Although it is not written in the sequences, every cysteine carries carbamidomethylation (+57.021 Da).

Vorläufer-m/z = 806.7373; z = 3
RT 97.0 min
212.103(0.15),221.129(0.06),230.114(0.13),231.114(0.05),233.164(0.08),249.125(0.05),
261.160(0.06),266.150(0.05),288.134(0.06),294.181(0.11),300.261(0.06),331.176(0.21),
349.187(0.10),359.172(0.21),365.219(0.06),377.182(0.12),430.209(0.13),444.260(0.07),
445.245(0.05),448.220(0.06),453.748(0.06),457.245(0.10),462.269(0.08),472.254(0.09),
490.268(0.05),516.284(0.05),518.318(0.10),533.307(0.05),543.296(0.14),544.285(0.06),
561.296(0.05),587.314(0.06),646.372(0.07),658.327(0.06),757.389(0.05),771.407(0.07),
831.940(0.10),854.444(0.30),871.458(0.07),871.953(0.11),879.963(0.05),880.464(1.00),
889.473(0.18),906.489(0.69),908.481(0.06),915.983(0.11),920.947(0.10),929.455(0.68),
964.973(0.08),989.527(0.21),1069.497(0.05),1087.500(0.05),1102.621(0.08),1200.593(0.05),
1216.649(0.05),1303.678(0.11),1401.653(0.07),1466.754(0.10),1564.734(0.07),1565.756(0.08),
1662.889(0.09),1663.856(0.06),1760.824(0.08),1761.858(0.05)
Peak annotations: 212.103 is b_3-H2O, 221.129 is internal TF-CO, 230.114 is b_3, 231.114 is internal TF-H2O, 233.164 is internal FI-CO, 249.125 is internal TF, 261.160 is internal FI, 266.150 is internal APP, 294.181 is internal PPV, 349.187 is a_4, 359.172 is b_4-H2O, 365.219 is internal APPV, 377.182 is b_4, 453.748 is y_7++, 457.245 is internal PPVY, 462.269 is a_5, 472.254 is b_5-H2O, 490.268 is b_5, 518.318 is y_4, 533.307 is a_6, 543.296 is b_6-H2O, 561.296 is b_6, 646.372 is y_5, 831.940 is y_14-H3PO4++, 880.464 is y_15-H3PO4++, 889.473 is y_7-NH3, 906.489 is y_7, 915.983 is y_16-H3PO4++, 920.947 is y_15-NH3++, 929.455 is y_15++, 964.973 is y_16++, 989.527 is y_8-H3PO4, 1069.497 is y_8-H2O, 1087.500 is y_8, 1102.621 is y_9-H3PO4, 1200.593 is y_9, 1216.649 is y_10-H3PO4, 1303.678 is y_11-H3PO4, 1401.653 is y_11, 1466.754 is y_12-H3PO4, 1564.734 is y_12, 1662.889 is y_14-H3PO4, 1760.824 is y_14
Interpretation: AGTFIAPPVYSNIT(+79.97)PYQSHLR(+6.02)
Conf.: 99%
Lower-ranked matches: none
PTMs: phosphorylation on T14 and a heavy SILAC label on R21
Theoretical neutral mass: 2417.1876 Da
Error: +1.0 ppm
Backbone bonds with an ion: 12 of 20
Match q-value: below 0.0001
Protein: Mitotic deacetylase-associated SANT domain protein (MIDEAS, Q6PJG2)
Position in protein: 615-635
Measured neutral mass: 2417.190 Da
Order not fixed by the main ion series: A1-T3, P8-V9, S11-N12, P15-Y16, S18-R21

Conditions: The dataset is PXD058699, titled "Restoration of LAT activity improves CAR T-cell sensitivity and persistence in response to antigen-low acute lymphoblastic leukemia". The analysed material came from Homo sapiens. Sample details: strain: Jurkat (CD22BBz CAR clone) co-incubated with NALM6; material: cells; time: 15 min co-incubation; extract: phosphopeptides (TiO2 and Fe-NTA enrichment); fraction: high pH fraction 5. Cleavage enzyme: trypsin. Acquisition: HCD on Q Exactive HF-X.